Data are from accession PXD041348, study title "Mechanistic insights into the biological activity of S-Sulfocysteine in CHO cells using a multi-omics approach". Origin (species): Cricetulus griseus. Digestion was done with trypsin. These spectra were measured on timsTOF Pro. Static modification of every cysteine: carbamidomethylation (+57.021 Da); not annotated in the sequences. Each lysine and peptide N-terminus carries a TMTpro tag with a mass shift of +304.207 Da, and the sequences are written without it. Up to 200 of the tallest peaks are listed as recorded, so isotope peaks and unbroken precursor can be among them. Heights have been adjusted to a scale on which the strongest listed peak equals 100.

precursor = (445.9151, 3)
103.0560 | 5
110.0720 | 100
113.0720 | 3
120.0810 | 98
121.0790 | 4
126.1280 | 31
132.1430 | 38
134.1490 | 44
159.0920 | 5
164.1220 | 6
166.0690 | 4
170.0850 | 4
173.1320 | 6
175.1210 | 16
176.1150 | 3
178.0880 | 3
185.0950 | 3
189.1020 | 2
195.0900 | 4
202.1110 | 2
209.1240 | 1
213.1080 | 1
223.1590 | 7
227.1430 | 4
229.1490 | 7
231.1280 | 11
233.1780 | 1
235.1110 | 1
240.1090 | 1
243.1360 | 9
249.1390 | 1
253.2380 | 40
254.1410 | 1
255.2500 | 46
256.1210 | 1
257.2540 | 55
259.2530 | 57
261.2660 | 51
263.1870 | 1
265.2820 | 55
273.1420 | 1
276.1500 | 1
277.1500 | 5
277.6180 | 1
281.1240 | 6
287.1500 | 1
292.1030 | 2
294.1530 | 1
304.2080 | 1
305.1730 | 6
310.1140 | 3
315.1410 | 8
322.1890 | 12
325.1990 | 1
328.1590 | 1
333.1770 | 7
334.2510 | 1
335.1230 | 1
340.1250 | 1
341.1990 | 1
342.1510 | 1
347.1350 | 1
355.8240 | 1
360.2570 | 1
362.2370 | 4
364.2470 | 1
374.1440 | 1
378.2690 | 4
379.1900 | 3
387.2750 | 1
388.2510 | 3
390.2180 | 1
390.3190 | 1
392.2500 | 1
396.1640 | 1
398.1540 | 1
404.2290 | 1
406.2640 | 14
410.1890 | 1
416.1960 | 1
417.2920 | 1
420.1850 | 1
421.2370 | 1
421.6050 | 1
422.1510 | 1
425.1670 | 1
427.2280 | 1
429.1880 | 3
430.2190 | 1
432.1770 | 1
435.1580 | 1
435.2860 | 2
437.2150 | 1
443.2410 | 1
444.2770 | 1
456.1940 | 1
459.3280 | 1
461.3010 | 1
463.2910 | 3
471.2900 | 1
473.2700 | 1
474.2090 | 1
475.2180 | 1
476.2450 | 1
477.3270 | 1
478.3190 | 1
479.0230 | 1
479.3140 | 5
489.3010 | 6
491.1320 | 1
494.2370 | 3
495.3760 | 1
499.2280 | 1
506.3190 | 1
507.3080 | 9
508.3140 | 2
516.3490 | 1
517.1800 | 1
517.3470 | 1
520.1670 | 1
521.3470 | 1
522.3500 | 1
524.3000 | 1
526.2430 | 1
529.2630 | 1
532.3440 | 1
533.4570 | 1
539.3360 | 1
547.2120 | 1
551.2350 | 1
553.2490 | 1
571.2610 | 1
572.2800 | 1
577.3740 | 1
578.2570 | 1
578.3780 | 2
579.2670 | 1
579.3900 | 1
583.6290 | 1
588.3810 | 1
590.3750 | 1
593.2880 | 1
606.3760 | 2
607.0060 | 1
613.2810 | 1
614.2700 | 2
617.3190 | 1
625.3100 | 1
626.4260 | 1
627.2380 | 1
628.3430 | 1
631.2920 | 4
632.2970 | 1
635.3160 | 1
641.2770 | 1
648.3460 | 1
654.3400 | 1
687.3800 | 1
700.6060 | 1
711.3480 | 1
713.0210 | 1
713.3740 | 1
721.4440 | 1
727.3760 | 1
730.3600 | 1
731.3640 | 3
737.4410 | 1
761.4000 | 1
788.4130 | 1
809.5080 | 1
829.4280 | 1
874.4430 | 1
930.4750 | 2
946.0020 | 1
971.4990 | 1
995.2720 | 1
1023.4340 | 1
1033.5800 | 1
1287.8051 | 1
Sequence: TTVVHGDFR (prob. 99%)
Modified residues: only the fixed ones; Monoisotopic mass: 1334.7267 Da; Mass error: -2.4 ppm; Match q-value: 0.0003; Measured neutral mass: 1334.723 Da; Residues the ladder does not order: none
Fragment matches:
| m/z | ion |
|---|---|
| 110.0720 | immonium H |
| 120.0810 | immonium F |
| 126.1280 | tag reporter |
| 132.1430 | tag reporter |
| 134.1490 | tag reporter |
| 175.1210 | y1 |
| 277.1500 | y7+++ |
| 310.1140 | internal HGD |
| 322.1890 | y2 |
| 378.2690 | a1 |
| 406.2640 | b1 |
| 420.1850 | y3-NH3 |
| 437.2150 | y3 |
| 479.3140 | a2 |
| 489.3010 | b2-H2O |
| 494.2370 | y4 |
| 507.3080 | b2 |
| 508.3140 | b2 13C |
| 578.3780 | a3 |
| 606.3760 | b3 |
| 613.2810 | y5-H2O |
| 614.2700 | y5-NH3 |
| 631.2920 | y5 |
| 632.2970 | y5 13C |
| 730.3600 | y6 |
| 829.4280 | y7 |
| 930.4750 | y8 |